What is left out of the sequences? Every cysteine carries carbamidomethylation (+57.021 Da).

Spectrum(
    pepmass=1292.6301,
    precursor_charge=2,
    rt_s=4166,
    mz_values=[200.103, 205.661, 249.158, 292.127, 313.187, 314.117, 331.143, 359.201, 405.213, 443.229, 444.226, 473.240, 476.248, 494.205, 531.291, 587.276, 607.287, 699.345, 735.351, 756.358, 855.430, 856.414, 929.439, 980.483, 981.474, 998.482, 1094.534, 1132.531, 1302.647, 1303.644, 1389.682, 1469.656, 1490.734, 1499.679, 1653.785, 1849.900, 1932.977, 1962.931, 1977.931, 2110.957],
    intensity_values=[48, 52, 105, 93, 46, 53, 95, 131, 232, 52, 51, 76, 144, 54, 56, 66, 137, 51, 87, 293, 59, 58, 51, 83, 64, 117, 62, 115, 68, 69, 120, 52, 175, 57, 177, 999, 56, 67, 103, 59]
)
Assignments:
internal QA: 200.103
a2+: 249.158
internal YQ: 292.127
internal QAM: 331.143
y3+: 359.201
b3+: 405.213
y4+: 473.240
b4+: 476.248
internal YQAM: 494.205
b5+: 607.287
y6+: 699.345
b6+: 735.351
y7+: 756.358
y8+: 855.430
y18-H2O++: 980.483
b9+: 1094.534
y10+: 1132.531
y12+: 1302.647
y12+ isotope: 1303.644
y13+: 1389.682
y14+: 1490.734
y15+: 1653.785
y17+: 1849.900
y18+: 1977.931
Potential peptides:
  LYQAMQPVYTSGIYNVGPENPSR (0.99)
PTMs: none; Calculated mass: 2583.2428 Da; Mass error: +1.1 ppm; Bond coverage: 14 of 22; From protein: Tensin-3 (TNS3, Q68CZ2); Protein positions: 203-225; Stretches of unproven order: L1-Q3, P7-V8, G12-I13, Y14-N15, P18-E19, P21-R23

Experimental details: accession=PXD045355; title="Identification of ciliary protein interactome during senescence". Organism(s): Homo sapiens. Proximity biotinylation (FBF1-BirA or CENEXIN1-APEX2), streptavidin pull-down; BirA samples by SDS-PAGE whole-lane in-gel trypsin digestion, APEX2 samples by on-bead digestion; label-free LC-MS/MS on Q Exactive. The sample: strain: RPTEC/TERT1; material: renal proximal tubular epithelial cells; genotype: APEX2 only; extract: streptavidin enrichment of biotinylated proteins. Proteolysis: trypsin. The instrument was Q Exactive.